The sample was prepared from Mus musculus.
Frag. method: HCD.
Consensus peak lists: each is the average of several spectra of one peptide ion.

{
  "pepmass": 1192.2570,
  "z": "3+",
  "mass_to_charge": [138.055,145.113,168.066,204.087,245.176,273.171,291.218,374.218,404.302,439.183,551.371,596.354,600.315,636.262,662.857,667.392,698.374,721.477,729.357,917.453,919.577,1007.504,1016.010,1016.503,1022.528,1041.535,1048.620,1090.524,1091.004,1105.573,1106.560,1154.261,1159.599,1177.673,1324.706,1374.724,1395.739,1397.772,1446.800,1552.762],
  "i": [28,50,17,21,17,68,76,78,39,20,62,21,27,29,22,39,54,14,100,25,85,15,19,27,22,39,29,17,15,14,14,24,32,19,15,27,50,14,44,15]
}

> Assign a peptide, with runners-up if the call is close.
(+144.10)-QTPEEPPK(+144.10)EAPPEDQS(+79.97)PTAEEPTGIFLK(+144.10) (near certain)

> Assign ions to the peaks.
  145.113 whole tag
  245.176 a1
  273.171 b1
  291.218 y1
  374.218 b2
  404.302 y2
  439.183 internal-PPED
  551.371 y3
  596.354 internal-EPPK(+144.10)
  600.315 b4
  662.857 b9 2+
  667.392 internal-PPK(+144.10)EA
  698.374 b10 2+
  721.477 y5
  729.357 b5
  919.577 y7
  1016.010 b16-H3PO4 2+
  1016.503 b16-H3PO4 2+ M+1
  1041.535 y18-H3PO4 2+
  1048.620 y8
  1090.524 y18 2+
  1159.599 p-H3PO4 3+
  1177.673 y9
  1324.706 b9
  1374.724 y23-H3PO4 2+
  1395.739 b10
  1446.800 y12
  1552.762 y25 2+

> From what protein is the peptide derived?
Myosin-binding protein C, fast-type (Mybpc2, Q5XKE0), residues 25 to 52.

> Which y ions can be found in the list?
y1, y2, y3, y5, y7, y8, y9, y12, y18 and y25.